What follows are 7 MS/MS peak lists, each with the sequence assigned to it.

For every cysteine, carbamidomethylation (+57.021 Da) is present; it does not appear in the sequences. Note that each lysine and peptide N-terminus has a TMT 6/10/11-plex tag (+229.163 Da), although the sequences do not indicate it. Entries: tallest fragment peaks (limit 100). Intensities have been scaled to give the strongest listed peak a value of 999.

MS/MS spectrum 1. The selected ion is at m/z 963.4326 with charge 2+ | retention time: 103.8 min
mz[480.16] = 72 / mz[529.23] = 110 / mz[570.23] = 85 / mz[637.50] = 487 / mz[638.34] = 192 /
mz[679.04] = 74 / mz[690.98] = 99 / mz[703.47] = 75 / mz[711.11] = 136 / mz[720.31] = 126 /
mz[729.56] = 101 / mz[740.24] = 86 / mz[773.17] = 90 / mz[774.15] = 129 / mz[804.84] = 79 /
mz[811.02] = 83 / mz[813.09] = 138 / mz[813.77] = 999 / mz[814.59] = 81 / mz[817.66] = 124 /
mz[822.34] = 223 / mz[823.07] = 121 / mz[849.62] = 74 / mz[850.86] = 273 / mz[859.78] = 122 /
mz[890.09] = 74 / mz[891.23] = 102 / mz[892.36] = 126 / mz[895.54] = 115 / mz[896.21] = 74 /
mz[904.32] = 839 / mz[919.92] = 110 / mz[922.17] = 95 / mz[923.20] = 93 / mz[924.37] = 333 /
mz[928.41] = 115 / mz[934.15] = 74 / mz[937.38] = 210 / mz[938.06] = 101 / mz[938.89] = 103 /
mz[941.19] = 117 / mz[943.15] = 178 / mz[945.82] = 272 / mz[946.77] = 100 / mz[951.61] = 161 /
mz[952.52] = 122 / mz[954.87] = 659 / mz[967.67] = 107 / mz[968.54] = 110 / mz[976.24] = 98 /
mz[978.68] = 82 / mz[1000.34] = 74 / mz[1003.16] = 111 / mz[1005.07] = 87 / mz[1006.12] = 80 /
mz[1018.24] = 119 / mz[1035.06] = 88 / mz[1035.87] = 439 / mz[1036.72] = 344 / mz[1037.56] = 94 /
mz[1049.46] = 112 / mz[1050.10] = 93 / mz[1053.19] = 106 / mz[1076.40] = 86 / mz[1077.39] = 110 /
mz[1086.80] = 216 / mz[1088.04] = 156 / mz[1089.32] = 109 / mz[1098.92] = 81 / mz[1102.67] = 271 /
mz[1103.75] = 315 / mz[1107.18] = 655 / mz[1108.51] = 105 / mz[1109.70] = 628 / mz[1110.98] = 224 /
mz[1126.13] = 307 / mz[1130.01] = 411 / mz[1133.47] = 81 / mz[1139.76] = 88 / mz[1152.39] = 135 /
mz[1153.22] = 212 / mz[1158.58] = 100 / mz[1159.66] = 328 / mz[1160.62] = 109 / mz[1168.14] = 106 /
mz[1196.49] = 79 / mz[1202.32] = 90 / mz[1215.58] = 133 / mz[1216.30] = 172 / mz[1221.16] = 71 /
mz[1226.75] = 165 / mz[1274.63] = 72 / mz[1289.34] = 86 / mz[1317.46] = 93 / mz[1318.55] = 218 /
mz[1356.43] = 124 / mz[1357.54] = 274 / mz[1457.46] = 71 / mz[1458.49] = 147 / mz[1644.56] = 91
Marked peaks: 570.23 [y(4)], 774.15 [y(6)], 891.23 [b(6)], 954.87 [precursor-H2O(2+)], 1152.39 [b(8)], 1356.43 [b(10)], 1457.46 [b(11)]
Peptide: EEMSNANFGFTWYT
Assignment confidence: 90%
Close rivals: nothing close
Matched intensity: 8% | Protein: NADH dehydrogenase [ubiquinone] 1 alpha subcomplex subunit 13 (Ndufa13, Q9ERS2) | Species: Mus musculus

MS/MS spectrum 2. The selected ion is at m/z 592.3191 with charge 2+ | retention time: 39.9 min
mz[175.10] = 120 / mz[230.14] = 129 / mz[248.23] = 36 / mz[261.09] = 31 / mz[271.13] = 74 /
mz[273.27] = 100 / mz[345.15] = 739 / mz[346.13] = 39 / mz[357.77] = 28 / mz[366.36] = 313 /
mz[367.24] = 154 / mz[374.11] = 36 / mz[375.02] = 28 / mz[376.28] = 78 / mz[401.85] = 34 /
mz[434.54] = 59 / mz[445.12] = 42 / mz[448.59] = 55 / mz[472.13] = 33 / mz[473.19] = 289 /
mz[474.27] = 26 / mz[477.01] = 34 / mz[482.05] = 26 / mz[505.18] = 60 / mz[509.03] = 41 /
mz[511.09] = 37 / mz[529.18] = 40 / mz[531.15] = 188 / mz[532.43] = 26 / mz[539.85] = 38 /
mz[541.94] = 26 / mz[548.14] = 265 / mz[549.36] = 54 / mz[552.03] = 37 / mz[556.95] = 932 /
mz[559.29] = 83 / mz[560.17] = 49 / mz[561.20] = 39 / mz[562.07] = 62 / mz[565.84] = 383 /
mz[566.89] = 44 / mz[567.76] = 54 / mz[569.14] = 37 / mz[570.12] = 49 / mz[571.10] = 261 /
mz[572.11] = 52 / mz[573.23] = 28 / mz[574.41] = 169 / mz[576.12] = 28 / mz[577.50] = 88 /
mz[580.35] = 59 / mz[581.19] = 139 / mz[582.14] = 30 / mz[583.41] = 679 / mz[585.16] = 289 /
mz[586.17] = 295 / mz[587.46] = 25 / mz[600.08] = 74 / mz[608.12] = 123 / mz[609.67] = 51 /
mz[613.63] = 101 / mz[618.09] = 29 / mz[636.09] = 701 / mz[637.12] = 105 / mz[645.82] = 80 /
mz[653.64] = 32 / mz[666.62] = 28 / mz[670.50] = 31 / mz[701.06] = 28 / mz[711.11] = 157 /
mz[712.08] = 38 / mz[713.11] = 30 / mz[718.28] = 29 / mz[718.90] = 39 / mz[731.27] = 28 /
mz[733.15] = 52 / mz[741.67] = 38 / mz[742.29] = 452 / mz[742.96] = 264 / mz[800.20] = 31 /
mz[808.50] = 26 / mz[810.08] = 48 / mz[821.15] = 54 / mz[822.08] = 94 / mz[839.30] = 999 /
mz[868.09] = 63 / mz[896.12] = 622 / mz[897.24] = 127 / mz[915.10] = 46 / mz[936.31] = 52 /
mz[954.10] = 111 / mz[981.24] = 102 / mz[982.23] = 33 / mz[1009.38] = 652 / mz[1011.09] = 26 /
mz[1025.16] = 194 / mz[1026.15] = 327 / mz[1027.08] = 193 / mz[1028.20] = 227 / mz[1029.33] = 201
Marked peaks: 175.10 [y(1)], 345.15 [b(1)], 445.12 [a(2)], 473.19 [b(2)], 474.27 [b(2)+i], 531.15 [y(4)-NH3], 548.14 [y(4)], 583.41 [precursor-H2O(2+)], 608.12 [a(3)], 618.09 [b(3)-H2O], 636.09 [b(3)], 637.12 [b(3)+i], 711.11 [y(5)], 712.08 [y(5)+i], 733.15 [b(4)], 839.30 [y(6)], 896.12 [b(5)], 897.24 [b(5)+i], 1009.38 [b(6)]
Peptide: DQYPYLR
Assignment confidence: 99%
Close rivals: nothing close
Matched intensity: 43% | Protein: Perilipin-2 (Plin2, P43883) | Species: Mus musculus

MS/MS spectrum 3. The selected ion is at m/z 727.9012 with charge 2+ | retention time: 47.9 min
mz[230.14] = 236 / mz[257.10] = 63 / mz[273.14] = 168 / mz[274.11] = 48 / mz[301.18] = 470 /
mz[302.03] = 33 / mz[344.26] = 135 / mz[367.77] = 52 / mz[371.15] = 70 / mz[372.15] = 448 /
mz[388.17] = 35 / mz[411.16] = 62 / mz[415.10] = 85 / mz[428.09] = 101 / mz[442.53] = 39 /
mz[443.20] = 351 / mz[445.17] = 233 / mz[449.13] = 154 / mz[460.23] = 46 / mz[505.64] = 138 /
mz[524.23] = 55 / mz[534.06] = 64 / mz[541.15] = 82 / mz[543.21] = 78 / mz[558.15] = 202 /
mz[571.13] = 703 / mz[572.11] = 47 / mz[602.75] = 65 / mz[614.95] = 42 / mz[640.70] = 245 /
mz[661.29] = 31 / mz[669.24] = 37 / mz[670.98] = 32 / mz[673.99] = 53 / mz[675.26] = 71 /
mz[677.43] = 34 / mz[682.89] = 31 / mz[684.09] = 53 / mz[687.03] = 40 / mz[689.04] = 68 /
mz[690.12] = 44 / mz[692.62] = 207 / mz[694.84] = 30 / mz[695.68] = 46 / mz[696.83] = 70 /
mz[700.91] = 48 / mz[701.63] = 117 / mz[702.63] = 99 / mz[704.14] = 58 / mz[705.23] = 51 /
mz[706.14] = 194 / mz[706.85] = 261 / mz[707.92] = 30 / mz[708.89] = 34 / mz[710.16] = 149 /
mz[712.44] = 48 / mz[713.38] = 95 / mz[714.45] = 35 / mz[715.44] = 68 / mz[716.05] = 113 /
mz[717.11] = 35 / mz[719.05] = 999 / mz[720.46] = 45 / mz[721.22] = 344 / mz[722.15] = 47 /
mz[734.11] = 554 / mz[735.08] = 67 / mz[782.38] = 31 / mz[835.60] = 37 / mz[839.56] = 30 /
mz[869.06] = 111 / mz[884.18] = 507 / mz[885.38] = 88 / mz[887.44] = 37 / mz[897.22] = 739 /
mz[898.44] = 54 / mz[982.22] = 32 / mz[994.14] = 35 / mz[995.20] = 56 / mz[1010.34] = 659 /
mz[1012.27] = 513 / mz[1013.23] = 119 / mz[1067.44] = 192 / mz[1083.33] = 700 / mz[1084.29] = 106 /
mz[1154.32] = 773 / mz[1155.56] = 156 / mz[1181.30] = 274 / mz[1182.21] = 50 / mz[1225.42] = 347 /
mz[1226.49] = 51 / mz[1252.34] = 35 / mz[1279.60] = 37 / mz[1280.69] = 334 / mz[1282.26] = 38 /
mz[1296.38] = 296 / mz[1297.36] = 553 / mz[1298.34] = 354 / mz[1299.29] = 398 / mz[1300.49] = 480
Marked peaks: 273.14 [a(1)], 301.18 [b(1)], 372.15 [b(2)], 388.17 [y(3)], 415.10 [a(3)], 428.09 [y(4)-NH3], 443.20 [b(3)], 445.17 [y(4)], 541.15 [y(5)-NH3], 543.21 [a(4)], 558.15 [y(5)], 571.13 [b(4)], 572.11 [b(4)+i], 704.14 [y(6)-NH3], 706.14 [a(5)], 716.05 [b(5)-H2O], 719.05 [precursor-H2O(2+)], 721.22 [y(6)], 722.15 [y(6)+i], 734.11 [b(5)], 735.08 [b(5)+i], 884.18 [y(7)], 897.22 [b(6)], 995.20 [y(8)-NH3], 1010.34 [b(7)], 1012.27 [y(8)], 1013.23 [y(8)+i], 1067.44 [b(8)], 1083.33 [y(9)], 1084.29 [y(9)+i], 1154.32 [y(10)], 1181.30 [b(9)], 1182.21 [b(9)+i], 1280.69 [b(10)]
Peptide: AAAQYYLGNVR
Assignment confidence: 99%
Close rivals: nothing close
Matched intensity: 61% | Protein: Tetratricopeptide repeat protein 4 (Ttc4, Q8R3H9) | Species: Mus musculus

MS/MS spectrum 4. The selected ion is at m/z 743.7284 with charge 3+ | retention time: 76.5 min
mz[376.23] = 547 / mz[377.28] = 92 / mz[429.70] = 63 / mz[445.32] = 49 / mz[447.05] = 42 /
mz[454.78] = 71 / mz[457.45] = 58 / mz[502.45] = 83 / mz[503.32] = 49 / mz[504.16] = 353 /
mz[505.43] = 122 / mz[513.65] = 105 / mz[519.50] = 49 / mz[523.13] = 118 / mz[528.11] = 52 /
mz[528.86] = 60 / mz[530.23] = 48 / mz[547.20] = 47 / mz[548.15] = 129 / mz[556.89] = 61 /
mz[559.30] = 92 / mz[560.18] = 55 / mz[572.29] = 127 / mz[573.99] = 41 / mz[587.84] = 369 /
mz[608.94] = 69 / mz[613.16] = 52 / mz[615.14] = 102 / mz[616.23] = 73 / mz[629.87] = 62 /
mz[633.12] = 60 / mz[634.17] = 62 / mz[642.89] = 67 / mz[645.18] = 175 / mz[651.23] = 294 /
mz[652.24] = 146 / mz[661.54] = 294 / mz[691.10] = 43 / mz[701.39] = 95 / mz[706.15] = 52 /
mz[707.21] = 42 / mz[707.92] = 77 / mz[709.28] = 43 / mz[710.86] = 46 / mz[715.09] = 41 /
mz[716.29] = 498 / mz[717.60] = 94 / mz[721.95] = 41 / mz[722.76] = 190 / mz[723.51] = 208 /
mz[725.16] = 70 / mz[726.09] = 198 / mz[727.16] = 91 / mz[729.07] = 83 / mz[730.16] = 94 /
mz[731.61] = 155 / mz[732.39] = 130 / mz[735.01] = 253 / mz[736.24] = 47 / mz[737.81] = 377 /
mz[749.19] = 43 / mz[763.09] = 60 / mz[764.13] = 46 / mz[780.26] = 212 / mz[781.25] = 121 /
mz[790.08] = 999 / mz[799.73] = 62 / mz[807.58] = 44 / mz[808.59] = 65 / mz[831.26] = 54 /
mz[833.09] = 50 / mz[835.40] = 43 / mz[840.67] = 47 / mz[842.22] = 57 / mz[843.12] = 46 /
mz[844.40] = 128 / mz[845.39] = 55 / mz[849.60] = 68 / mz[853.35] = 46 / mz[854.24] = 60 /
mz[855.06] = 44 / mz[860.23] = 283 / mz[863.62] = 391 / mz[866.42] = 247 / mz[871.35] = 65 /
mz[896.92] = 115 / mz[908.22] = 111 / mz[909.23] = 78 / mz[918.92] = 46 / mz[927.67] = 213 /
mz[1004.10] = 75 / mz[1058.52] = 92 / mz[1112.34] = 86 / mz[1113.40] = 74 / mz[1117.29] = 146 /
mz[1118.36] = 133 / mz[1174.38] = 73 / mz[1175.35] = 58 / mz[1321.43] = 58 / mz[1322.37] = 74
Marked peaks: 376.23 [y(1)], 377.28 [y(1)+i], 504.16 [y(2)], 559.30 [b(8)(2+)], 587.84 [b(9)(2+)], 613.16 [y(8)(2+)], 615.14 [b(4)], 651.23 [y(3)], 652.24 [y(3)+i], 716.29 [b(5)], 737.81 [precursor-H2O(3+)], 780.26 [y(4)], 781.25 [y(4)+i], 790.08 [b(12)(2+)], 844.40 [b(6)], 845.39 [b(6)+i], 863.62 [b(13)(2+)], 908.22 [y(5)], 909.23 [y(5)+i], 1112.34 [y(7)], 1113.40 [y(7)+i], 1174.38 [b(9)], 1175.35 [b(9)+i], 1321.43 [b(10)]
Peptide: GNTLTQCLGFQEFQK
Assignment confidence: 99%
Close rivals: nothing close
Matched intensity: 44% | Protein: Spectrin beta chain, erythrocytic (Sptb, P15508) | Species: Mus musculus

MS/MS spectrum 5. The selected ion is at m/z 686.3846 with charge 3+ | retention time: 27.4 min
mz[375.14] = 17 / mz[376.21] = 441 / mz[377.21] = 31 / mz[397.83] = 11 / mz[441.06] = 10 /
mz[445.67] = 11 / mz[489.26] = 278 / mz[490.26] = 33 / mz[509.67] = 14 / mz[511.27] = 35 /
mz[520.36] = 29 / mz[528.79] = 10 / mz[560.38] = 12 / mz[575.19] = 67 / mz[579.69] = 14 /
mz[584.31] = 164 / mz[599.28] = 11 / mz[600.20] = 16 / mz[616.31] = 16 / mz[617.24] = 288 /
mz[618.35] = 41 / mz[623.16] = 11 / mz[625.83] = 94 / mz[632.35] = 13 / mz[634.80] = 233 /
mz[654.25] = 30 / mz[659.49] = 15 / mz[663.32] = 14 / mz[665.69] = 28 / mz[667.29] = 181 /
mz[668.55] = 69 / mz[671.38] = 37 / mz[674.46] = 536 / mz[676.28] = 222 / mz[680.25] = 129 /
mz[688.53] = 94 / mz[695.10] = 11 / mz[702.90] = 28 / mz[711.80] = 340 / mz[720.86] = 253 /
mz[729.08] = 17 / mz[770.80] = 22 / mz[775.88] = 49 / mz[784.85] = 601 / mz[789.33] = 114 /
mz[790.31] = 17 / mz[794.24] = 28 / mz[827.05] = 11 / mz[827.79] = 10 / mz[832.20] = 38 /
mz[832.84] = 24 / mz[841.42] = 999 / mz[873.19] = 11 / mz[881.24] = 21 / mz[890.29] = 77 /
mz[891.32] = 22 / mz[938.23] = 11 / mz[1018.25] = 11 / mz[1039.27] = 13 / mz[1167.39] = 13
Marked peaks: 376.21 [y(1)], 377.21 [y(1)+i], 489.26 [y(2)], 490.26 [y(2)+i], 511.27 [b(8)-H2O(2+)], 520.36 [b(8)(2+)], 575.19 [b(9)-H2O(2+)], 584.31 [b(9)(2+)], 617.24 [y(3)], 618.35 [y(3)+i], 625.83 [b(10)-H2O(2+)], 634.80 [b(10)(2+)], 667.29 [a(4)], 671.38 [y(4)-NH3], 676.28 [b(11)-H2O(2+)], 680.25 [precursor-H2O(3+)], 688.53 [y(4)], 711.80 [b(12)-H2O(2+)], 720.86 [b(12)(2+)], 775.88 [b(13)-H2O(2+)], 784.85 [b(13)(2+)], 789.33 [y(5)], 790.31 [y(5)+i], 794.24 [b(5)], 841.42 [b(14)(2+)], 881.24 [b(6)], 890.29 [y(6)], 891.32 [y(6)+i]
Peptide: HQAEVSGTQTTAQLK
Assignment confidence: 99%
Close rivals: nothing close
Matched intensity: 82% | Protein: Neuronal cell adhesion molecule (Nrcam, Q810U4) | Species: Mus musculus

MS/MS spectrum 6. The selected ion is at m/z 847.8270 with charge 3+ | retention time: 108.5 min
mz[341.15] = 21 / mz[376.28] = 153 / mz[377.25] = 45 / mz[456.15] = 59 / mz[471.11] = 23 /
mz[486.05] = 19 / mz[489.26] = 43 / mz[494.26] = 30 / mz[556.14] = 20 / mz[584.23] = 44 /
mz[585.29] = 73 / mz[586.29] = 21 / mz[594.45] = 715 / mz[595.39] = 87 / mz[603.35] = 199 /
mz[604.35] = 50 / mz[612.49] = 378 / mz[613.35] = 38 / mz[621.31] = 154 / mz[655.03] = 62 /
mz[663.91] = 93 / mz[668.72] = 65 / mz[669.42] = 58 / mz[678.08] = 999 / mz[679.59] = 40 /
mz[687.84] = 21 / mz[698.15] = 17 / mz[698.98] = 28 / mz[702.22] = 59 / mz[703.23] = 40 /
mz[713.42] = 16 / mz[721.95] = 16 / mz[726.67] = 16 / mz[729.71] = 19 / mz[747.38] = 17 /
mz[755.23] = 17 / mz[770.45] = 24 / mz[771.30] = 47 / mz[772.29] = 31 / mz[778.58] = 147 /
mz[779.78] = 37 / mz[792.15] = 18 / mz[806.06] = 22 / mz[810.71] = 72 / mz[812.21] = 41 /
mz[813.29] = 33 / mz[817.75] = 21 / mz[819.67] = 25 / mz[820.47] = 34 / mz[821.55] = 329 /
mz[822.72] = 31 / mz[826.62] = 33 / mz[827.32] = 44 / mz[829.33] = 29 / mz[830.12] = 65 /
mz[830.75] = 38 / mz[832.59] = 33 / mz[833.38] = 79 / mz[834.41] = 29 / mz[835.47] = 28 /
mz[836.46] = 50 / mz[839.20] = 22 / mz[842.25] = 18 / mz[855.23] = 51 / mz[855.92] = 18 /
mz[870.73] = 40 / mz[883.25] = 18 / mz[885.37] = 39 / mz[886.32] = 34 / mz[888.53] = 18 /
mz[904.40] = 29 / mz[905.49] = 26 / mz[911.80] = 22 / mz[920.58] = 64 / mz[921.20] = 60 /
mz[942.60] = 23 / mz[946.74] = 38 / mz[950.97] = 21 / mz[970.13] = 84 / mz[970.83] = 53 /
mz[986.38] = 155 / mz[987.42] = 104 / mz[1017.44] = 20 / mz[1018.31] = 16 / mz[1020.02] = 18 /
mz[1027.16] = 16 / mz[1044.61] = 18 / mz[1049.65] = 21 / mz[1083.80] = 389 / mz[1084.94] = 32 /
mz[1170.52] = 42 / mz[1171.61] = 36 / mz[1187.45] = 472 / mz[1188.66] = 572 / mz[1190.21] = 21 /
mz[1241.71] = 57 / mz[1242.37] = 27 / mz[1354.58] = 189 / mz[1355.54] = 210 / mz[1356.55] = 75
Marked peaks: 376.28 [y(1)], 377.25 [y(1)+i], 456.15 [b(2)], 489.26 [y(2)], 594.45 [y(8)(2+)], 603.35 [y(3)], 604.35 [y(3)+i], 612.49 [b(10)-H2O(2+)], 621.31 [b(10)(2+)], 678.08 [b(11)(2+)], 702.22 [y(4)], 771.30 [b(5)], 778.58 [y(12)(2+)], 833.38 [y(5)], 834.41 [y(5)+i], 885.37 [b(6)], 904.40 [y(6)], 970.13 [b(16)(2+)], 986.38 [b(7)], 987.42 [b(7)+i], 1083.80 [b(18)(2+)], 1187.45 [y(8)], 1241.71 [b(10)], 1354.58 [b(11)]
Peptide: LLPAFNTPTGIPWAMVNLK
Assignment confidence: 99%
Close rivals: nothing close
Matched intensity: 57% | Protein: Mannosyl-oligosaccharide 1,2-alpha-mannosidase IB (Man1a2, P39098) | Species: Mus musculus

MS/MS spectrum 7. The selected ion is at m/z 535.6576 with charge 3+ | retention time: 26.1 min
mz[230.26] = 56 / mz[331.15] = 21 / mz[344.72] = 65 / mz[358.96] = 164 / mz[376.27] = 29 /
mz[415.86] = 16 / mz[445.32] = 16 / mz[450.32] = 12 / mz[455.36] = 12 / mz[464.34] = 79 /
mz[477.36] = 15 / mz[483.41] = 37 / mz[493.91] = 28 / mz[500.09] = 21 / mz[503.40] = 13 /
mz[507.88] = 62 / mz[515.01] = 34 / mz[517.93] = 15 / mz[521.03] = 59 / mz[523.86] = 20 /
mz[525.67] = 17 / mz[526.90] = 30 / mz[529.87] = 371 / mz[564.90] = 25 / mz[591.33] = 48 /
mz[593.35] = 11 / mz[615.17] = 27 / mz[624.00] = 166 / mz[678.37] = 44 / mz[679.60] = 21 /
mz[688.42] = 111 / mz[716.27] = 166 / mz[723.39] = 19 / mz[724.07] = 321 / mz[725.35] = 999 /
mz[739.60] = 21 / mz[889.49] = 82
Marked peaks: 358.96 [b(2)(2+)], 376.27 [y(1)], 464.34 [b(4)(2+)], 507.88 [b(5)(2+)], 529.87 [precursor-H2O(3+)], 564.90 [b(7)(2+)], 591.33 [y(4)], 624.00 [y(8)(2+)], 678.37 [y(5)], 688.42 [a(2)], 716.27 [b(2)], 889.49 [y(7)]
Peptide: EKPNSGGTK
Assignment confidence: 99%
Close rivals: nothing close
Matched intensity: 41% | Protein: Glycylpeptide N-tetradecanoyltransferase 2 (Nmt2, O70311) | Species: Mus musculus

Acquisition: Material from Mus musculus was analysed. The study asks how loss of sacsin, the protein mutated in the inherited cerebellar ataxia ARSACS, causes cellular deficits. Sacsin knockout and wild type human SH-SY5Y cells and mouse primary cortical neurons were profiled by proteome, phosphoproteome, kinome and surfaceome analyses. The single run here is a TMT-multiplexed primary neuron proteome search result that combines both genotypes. Digestion of the proteins employed trypsin. Fragment ions were generated by CID. Fragment masses are of low resolution, good to about 0.5 m/z.